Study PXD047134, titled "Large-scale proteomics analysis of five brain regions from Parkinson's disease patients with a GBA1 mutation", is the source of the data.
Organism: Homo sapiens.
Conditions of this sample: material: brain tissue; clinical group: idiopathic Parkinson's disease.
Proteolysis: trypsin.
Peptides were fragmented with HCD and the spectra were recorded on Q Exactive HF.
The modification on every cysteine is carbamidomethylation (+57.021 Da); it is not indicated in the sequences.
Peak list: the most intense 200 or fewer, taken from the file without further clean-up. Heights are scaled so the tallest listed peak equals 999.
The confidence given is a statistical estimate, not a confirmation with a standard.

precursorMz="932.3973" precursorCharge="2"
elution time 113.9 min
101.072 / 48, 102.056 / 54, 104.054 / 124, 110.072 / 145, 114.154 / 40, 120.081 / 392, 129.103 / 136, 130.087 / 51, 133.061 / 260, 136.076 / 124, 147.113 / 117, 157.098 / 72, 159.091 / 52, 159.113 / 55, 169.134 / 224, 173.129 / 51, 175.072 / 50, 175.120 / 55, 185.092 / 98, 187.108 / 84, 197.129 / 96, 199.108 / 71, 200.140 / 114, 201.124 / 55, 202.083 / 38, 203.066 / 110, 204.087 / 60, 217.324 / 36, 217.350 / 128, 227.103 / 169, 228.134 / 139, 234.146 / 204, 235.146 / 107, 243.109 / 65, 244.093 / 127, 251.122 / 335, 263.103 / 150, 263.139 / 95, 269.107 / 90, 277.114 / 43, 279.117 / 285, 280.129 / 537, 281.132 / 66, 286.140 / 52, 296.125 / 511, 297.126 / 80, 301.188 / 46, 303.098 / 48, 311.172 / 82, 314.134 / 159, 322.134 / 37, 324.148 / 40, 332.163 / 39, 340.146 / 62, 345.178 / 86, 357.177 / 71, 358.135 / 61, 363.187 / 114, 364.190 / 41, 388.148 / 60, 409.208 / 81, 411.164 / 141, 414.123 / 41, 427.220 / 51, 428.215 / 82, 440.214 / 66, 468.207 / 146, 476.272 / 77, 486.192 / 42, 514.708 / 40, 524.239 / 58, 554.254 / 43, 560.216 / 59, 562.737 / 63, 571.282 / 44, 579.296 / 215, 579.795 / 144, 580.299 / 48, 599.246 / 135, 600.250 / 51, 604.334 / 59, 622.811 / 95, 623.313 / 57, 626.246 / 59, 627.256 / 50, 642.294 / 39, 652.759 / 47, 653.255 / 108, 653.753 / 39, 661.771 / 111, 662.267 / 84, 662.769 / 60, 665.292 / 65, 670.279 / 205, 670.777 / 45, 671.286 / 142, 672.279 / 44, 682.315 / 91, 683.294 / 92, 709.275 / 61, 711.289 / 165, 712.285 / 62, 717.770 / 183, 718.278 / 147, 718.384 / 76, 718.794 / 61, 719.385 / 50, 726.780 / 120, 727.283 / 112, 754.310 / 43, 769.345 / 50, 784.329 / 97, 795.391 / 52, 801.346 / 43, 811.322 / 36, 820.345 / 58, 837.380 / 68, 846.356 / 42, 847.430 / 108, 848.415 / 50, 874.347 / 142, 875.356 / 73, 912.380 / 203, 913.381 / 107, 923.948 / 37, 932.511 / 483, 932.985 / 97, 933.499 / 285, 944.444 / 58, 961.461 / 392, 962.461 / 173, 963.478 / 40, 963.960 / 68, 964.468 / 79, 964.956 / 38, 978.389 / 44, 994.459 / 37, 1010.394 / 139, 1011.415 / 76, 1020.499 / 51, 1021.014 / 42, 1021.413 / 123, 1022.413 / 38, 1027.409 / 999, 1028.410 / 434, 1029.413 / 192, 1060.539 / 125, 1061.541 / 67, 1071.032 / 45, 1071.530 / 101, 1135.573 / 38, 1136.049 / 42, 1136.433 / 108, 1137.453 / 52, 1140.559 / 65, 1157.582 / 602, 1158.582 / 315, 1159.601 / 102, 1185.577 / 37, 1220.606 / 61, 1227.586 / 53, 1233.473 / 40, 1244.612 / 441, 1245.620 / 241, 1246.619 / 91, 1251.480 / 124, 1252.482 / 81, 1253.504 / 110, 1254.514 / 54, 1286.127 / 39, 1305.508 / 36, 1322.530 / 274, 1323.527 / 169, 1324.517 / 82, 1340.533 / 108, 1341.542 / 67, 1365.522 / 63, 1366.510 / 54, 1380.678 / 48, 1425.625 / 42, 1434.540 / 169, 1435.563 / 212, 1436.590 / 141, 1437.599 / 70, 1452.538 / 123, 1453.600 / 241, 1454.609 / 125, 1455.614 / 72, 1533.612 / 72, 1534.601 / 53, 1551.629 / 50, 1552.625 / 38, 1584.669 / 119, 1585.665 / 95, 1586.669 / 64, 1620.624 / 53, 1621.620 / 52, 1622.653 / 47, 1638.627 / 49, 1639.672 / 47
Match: HMAQMANQDPESIMFN 99%
Share of listed intensity explained: 37%
Bonds covered: 14 of 15
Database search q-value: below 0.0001
Source protein: H(+)/Cl(-) exchange transporter 4 (CLCN4, P51793)
Neutral mass: 1862.780 Da
Order taken from the database: H1-M2
Interpreted peaks:
- 101.072: immonium Q
- 102.056: immonium E
- 104.054: immonium M
- 110.072: immonium H
- 120.081: immonium F
- 133.061: y1
- 263.103: y2-NH3
- 269.107: b2
- 280.129: y2
- 281.132: y2 isotope
- 296.125: PES-H2O internal
- 297.126: PES-H2O internal isotope
- 314.134: PES internal
- 322.134: b3-H2O
- 332.163: SIM internal
- 340.146: b3
- 358.135: NQD internal
- 411.164: y3
- 427.220: PESI internal
- 468.207: b4
- 562.737: b10²⁺
- 599.246: b5
- 600.250: b5 isotope
- 653.255: b6-NH3
- 661.771: b12-H2O²⁺
- 662.267: b12-H2O²⁺ isotope
- 662.769: b12-H2O²⁺ 2nd isotope
- 670.279: b6
- 671.286: b6 isotope
- 718.794: b13-NH3²⁺
- 784.329: b7
- 820.345: y7-NH3
- 837.380: y7
- 912.380: b8
- 913.381: b8 isotope
- 1010.394: b9-NH3
- 1027.409: b9
- 1028.410: b9 isotope
- 1029.413: b9 2nd isotope
- 1253.504: b11
- 1254.514: b11 isotope
- 1322.530: b12-H2O
- 1323.527: b12-H2O isotope
- 1340.533: b12
- 1341.542: b12 isotope
- 1425.625: a13
- 1436.590: b13-NH3
- 1437.599: b13-NH3 isotope
- 1453.600: b13
- 1454.609: b13 isotope
- 1455.614: b13 2nd isotope
- 1584.669: b14
- 1585.665: b14 isotope
- 1586.669: b14 2nd isotope
Likely also present: DSGQWHYFDDNSVSPVNENQIESK, charge 3, m/z 932.41; its peaks: y1 147.113, b2 203.066, y2 234.146, y3 363.187, b4 388.148, y4 476.272, y5 604.334, b6 711.289, b7 874.347, y8 961.461, b8 1021.413, y10 1157.582, y11 1244.612, b11 1365.522, b12 1452.538